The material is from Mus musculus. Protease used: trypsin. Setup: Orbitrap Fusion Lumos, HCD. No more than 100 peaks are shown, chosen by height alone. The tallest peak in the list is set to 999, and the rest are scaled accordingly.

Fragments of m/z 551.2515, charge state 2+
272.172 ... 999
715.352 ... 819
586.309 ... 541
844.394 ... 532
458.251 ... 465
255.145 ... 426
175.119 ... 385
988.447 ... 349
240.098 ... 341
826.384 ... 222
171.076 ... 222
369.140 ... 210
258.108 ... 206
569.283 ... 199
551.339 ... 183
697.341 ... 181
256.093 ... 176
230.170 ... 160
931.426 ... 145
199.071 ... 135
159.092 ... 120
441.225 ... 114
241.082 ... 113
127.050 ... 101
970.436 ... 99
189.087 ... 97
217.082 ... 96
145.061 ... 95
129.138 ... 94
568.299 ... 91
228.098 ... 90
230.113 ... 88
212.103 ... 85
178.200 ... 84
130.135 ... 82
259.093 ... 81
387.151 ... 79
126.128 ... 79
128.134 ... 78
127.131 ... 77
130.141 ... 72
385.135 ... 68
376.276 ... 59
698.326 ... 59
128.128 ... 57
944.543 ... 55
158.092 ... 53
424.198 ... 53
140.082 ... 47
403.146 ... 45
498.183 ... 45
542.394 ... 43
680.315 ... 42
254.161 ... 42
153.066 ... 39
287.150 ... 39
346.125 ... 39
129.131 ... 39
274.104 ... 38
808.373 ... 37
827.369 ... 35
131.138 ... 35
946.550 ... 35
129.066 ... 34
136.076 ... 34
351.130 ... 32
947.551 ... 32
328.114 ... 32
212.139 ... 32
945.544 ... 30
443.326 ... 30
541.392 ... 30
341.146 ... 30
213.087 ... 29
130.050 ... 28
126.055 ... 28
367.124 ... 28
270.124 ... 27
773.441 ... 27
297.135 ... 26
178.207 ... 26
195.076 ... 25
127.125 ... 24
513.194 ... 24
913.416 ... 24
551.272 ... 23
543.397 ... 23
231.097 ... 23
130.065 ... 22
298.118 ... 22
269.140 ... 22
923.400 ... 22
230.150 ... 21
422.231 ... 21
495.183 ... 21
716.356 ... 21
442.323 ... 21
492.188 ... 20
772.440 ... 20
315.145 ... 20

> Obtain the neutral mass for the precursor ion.
Evaluating 2 × (m/z − 1.00728) gives 1100.488 Da.

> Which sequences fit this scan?
  (+42.01)-AGSEEQWPR: 0.99

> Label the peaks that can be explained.
- y2, 272.172
- y5, 715.352
- y4, 586.309
- y6, 844.394
- y3, 458.251
- y2-NH3, 255.145
- y1, 175.119
- y8, 988.447
- b3-H2O, 240.098
- y6-H2O, 826.384
- b2, 171.076
- b4-H2O, 369.140
- b3, 258.108
- y4-NH3, 569.283
- y5-H2O, 697.341
- int(GSE-H2O), 256.093
- y7, 931.426
- int(SE-H2O), 199.071
- imm W, 159.092
- y3-NH3, 441.225
- int(EE-H2O), 241.082
- int(GS-H2O), 127.050
- y8-H2O, 970.436
- int(SE-CO), 189.087
- int(SE), 217.082
- int(GS), 145.061
- reporter ion, 129.138
- y4-H2O, 568.299
- a3, 230.113
- reporter ion, 130.135
- int(EE), 259.093
- b4, 387.151
- reporter ion, 126.128
- reporter ion, 128.134
- reporter ion, 127.131
- reporter ion, 130.141
- y5-NH3, 698.326
- reporter ion, 128.128
- y1-NH3, 158.092
- int(GSEE), 403.146
- b5-H2O, 498.183
- y2-H2O, 254.161
- b2-H2O, 153.066
- int(QW-CO), 287.150
- int(SEE), 346.125
- reporter ion, 129.131
- int(GSE), 274.104
- y6-NH3, 827.369
- reporter ion, 131.138
- int(SEE-H2O), 328.114
- reporter ion, 127.125
- y7-H2O, 913.416
- int(EE-CO), 231.097
- y5 iso1, 716.356
- int(QW), 315.145